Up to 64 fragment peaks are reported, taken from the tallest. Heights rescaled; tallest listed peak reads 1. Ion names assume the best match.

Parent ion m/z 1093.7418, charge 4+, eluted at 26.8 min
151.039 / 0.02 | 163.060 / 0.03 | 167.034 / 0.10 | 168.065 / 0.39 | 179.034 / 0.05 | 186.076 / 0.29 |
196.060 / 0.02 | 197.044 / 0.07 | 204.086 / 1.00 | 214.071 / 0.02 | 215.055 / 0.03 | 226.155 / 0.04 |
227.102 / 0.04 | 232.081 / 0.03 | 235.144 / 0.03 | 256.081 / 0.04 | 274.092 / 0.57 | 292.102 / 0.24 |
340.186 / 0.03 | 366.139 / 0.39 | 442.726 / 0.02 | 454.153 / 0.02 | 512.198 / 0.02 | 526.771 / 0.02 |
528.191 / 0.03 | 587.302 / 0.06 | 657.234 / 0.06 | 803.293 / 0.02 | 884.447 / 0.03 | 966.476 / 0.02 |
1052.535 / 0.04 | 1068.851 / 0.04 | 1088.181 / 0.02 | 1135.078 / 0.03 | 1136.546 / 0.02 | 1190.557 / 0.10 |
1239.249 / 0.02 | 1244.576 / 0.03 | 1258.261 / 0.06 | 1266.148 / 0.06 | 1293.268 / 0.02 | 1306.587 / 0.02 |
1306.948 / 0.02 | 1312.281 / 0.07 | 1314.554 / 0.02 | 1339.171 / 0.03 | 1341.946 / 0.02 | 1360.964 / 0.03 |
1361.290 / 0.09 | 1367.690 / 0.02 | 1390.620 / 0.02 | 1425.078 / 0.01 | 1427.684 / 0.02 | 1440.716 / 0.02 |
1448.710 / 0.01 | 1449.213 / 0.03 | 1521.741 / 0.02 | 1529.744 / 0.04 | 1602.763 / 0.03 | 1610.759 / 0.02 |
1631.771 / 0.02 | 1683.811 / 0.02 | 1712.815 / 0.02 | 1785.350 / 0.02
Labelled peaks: no ion series assigned
Rank 1: unidentified
Neutral mass: 4370.938 Da

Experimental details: The peptides result from digestion with trypsin. Which fragmentation method? HCD.